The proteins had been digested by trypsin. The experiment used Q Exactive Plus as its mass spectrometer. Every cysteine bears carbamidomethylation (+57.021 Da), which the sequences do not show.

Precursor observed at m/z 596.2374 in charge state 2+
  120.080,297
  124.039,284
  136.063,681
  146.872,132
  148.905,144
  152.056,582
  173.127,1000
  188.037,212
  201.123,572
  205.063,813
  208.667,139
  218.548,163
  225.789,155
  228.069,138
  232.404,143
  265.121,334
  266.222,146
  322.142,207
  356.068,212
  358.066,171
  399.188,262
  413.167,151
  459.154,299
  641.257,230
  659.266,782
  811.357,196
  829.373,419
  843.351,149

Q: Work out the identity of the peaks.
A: 173.127 is a2 | 201.123 is b2 | 265.121 is y2 | 322.142 is y3 | 399.188 is b4-H3PO4 | 659.266 is b6-H3PO4 | 829.373 is b8-H3PO4

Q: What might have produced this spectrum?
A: SLS[+79.9663]EMEIGM[+15.9949]V - high, 95%

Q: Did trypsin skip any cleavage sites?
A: No missed cleavages.